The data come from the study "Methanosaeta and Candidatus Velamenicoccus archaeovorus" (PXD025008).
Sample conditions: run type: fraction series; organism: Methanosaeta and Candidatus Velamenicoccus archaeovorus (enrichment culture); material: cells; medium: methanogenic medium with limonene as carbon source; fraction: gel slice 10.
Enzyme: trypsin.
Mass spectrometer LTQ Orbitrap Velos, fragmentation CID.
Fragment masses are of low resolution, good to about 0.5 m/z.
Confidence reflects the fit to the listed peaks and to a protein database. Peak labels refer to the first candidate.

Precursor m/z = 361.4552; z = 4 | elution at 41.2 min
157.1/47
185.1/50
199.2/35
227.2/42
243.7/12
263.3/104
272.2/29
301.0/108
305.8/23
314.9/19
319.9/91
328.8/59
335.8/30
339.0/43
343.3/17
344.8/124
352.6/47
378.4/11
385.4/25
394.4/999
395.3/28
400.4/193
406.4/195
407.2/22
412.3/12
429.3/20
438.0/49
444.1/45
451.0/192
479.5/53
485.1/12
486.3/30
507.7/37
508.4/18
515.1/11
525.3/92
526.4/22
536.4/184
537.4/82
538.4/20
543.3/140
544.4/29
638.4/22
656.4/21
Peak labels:
mz,ion
199.2,a2
227.2,b2
263.3,b6-H2O 2+ or y6 3+
272.2,b6 2+
301.0,y7 3+
319.9,b7-H2O 2+ or y8 3+
328.8,b7 2+
344.8,y5 2+
394.4,y6 2+
406.4,y11 3+
451.0,y7 2+
479.5,y8 2+
486.3,b5
525.3,b6-H2O
526.4,b6-H2O isotope
543.3,b6
544.4,b6 isotope
638.4,b7-H2O
656.4,b7
Top candidate: LLSDGGLVEHFKK (99%)
Elemental formula: C66H107N17O19 | Theoretical neutral mass: 1441.7929 Da | Precursor mass error: -0.8 ppm | Cleavages seen: 5 of 12